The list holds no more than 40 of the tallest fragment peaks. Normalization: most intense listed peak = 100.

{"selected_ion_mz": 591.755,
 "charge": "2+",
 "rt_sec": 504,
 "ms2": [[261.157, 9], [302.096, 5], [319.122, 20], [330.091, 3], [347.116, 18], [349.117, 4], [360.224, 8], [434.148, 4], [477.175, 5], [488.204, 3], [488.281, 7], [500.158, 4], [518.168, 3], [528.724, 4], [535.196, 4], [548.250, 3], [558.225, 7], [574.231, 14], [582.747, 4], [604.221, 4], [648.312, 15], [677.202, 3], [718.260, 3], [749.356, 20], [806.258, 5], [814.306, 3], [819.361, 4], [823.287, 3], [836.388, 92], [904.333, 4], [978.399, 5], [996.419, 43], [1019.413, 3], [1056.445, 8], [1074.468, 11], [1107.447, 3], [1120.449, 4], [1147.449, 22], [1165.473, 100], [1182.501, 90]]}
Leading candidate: WC[Carbamidomethyl]STC[Carbamidomethyl]QVNK (0.99)
PTMs: carbamidomethylation on C2 and carbamidomethylation on C5 | Formula: C48H75N15O16S2 | Monoisotopic mass: 1181.4958 Da | Backbone bonds with an ion: 7 of 8 | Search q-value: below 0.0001 | Protein: Thiol:disulfide interchange protein-like protein (Amuc_0343, B2UMX6) | Protein positions: 692-700 | Protein's organism: Akkermansia muciniphila | Neutral mass: 1181.495 Da | Order not shown by the fragments: N8-K9
Peak labels:
y2 261.157
a2 319.122
b2 347.116
int. C[Carbamidomethyl]ST 349.117
y3 360.224
b3 434.148
int. STC[Carbamidomethyl]Q 477.175
y4 488.281
b4 535.196
precursor-H2O^2 582.747
y5 648.312
y6 749.356
b6-NH3 806.258
y7-NH3 819.361
b6 823.287
y7 836.388
b7-H2O 904.333
y8 996.419
precursor 1182.501

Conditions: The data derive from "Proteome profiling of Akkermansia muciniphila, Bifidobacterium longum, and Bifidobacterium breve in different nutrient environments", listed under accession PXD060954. organism=Akkermansia muciniphila ATCC BAA-835. Proteins were cut into peptides with trypsin. Data were collected on timsTOF Pro.